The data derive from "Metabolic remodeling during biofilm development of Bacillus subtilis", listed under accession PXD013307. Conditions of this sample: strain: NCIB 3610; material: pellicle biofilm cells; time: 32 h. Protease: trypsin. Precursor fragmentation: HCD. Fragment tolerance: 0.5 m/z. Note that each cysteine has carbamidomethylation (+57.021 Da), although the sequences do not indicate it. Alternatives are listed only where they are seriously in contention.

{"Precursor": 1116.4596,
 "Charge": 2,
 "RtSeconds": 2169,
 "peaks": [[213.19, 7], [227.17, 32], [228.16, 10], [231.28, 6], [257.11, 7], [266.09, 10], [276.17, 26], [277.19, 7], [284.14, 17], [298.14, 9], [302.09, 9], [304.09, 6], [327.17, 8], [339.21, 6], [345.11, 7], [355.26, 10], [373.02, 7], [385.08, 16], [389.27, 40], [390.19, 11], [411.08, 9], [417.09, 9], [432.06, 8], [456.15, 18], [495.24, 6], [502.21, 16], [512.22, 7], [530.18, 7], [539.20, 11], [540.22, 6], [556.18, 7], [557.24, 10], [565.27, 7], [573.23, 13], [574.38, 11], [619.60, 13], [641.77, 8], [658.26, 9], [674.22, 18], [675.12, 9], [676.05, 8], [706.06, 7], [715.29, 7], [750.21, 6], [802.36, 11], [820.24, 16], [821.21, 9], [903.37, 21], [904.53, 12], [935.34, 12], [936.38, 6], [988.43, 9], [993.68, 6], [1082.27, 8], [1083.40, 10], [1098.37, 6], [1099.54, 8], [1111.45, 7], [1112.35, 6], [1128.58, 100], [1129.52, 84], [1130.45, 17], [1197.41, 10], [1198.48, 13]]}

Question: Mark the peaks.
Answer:
227.17,y2 +AH
298.14,y3 +A
385.08,y4 +S
456.15,y5 +A
820.24,y9
935.34,y10 +D
1082.27,y11 +F
1197.41,y12 +D
231.28,b2 +ET
302.09,b3 +A
373.02,b4 +A
802.36,y9-H2O
213.19,b2-H2O
284.14,b3-H2O
355.26,b4-H2O
556.18,b6-H2O
557.24,b6-NH3
345.11,a4
821.21,y9 iso1
936.38,y10 iso1

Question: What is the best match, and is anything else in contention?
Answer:
1. ETAANSEGQFDFDGGSYASAAH (99%)

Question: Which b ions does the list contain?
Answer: b2, b3 and b4.

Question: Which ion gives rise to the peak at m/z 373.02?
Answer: The ion b4 gives the peak at m/z 373.02; it corresponds to the first 4 residues (ETAA), charge 1+.